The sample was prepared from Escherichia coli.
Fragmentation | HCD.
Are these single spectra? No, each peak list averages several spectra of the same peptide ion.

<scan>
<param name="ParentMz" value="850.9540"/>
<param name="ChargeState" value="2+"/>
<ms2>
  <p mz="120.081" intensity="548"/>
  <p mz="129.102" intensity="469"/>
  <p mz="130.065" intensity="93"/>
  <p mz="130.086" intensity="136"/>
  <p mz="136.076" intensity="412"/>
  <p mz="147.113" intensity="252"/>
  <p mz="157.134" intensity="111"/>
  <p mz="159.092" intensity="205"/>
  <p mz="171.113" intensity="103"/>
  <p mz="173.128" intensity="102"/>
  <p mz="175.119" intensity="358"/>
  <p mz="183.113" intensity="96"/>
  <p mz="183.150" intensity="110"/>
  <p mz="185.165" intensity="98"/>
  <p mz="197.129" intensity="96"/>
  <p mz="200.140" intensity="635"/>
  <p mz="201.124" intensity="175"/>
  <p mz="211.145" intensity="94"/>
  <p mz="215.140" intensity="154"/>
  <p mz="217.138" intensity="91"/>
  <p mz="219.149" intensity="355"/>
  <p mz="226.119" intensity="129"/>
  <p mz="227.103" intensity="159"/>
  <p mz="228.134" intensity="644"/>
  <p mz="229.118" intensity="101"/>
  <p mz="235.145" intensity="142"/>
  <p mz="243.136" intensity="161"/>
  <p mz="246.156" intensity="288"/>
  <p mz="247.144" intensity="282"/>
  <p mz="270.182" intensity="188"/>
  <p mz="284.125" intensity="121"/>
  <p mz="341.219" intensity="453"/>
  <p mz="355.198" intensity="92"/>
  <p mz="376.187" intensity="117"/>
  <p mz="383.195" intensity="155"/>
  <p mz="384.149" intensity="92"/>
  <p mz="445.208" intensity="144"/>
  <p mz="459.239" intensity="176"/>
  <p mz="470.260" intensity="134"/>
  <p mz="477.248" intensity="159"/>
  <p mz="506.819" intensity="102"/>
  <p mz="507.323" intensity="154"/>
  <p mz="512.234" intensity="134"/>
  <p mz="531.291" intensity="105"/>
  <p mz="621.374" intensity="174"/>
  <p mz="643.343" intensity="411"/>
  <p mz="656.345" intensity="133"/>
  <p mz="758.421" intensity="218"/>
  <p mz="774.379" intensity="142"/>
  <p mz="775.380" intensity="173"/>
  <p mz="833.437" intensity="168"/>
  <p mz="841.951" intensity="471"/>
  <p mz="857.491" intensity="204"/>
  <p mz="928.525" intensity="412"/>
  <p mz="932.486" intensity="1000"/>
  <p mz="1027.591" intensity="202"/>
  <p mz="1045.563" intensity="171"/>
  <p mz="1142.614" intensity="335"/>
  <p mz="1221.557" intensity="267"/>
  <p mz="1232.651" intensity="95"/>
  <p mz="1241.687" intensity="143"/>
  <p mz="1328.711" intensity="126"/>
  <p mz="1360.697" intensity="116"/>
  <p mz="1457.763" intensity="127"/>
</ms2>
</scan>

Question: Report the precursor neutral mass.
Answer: Subtract 1.00728 from the m/z and multiply the result by 2: 1699.893 Da.

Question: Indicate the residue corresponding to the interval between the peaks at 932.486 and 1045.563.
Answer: The gap amounts to 113.077; the matching residue is leucine or isoleucine (L/I) at residue mass 113.084.

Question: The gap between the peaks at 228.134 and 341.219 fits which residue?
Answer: Observed 113.085, residue mass 113.084, matched to leucine or isoleucine (L/I).

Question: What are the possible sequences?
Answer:
1) NLIEWLPGSTIWAG[+15.9949]K | 99%

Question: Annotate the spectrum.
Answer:
932.486  y9
228.134  b2
200.140  a2
841.951  prec-18^2+
129.102  y1-18
341.219  b3
147.113  y1
159.092  Imm-W
459.239  y4-18
1045.563  y10
477.248  y4
130.086  y1-17
470.260  b4
656.345  b5
1360.697  y12
355.198  int LPGS

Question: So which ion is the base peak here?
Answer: m/z 932.486 is due to y9, that is, the last 9 residues (PGSTIWAGK), charge 1+.